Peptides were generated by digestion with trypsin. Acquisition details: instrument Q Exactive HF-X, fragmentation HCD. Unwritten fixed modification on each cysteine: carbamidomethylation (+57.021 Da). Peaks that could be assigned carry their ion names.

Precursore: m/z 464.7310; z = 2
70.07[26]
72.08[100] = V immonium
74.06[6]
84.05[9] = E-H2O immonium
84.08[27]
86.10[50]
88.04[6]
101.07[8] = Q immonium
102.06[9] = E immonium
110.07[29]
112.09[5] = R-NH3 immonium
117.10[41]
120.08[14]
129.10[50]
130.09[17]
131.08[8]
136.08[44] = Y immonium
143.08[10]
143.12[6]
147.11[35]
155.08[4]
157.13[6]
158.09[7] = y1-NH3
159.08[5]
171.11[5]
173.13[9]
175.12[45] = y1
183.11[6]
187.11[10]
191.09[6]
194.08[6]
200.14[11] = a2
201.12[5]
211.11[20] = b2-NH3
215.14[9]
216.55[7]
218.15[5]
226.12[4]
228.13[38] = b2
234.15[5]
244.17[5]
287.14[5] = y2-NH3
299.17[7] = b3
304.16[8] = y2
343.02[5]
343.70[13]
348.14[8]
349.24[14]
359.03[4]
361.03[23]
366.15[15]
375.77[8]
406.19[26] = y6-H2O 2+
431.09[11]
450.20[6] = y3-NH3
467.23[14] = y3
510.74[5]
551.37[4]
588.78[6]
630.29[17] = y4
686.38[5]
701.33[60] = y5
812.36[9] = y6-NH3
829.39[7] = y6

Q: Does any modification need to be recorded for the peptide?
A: Modifications to report: none.

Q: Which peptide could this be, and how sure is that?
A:
- VQAYYER (prob. 0.99)

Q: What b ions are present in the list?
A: b2 and b3.

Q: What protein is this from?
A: Eukaryotic translation initiation factor 3 subunit C (EIF3c, D8LM18), residues 515 to 521.

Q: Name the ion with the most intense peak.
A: Ion: V immonium. m/z: 72.08. Corresponds to the immonium ion of valine.